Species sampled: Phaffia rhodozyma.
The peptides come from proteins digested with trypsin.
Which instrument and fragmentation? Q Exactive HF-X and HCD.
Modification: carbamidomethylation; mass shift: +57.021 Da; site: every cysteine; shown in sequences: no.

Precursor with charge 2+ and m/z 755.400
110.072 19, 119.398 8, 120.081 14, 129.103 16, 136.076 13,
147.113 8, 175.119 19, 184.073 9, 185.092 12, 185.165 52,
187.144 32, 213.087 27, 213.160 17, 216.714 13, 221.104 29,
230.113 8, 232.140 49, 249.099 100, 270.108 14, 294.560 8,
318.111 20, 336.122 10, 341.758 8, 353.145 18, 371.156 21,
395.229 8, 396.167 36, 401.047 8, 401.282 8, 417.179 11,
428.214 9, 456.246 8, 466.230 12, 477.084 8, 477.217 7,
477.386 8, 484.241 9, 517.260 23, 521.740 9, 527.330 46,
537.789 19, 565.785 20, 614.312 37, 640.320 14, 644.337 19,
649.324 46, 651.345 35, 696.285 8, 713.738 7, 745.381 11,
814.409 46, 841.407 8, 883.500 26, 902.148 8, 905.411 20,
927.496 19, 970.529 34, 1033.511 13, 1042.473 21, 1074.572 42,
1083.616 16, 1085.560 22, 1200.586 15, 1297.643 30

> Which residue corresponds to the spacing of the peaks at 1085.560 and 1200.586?
The gap comes to 115.026. The residue that fits is aspartate (D), residue mass 115.027.

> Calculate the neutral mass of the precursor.
The value is 1508.785 Da, the product of (m/z − 1.00728) and 2.

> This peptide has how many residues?
Its length is 14 residues.

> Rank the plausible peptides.
- VIPDGTIYGAQFTK (prob. 0.99)

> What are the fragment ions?
a2	185.165
y7	814.409
y12^2+	649.324
y6	651.345
y12	1297.643
y10	1085.560
int(PDGT)	371.156
y8	927.496
b2	213.160
y1-H2O	129.103
y11	1200.586
y12-H2O^2+	640.320
int(PDG)	270.108
imm F	120.081
imm Y	136.076
int(PDGTI)	484.241
y3	395.229
y1	147.113

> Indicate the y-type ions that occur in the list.
y1, y3, y6, y7, y8, y10, y11 and y12.

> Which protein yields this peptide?
Uncharacterized protein (A0A0F7SMQ8), residues 92 to 105.

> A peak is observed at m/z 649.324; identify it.
m/z 649.324, ion y12^2+, the last 12 residues (PDGTIYGAQFTK), charge 2+.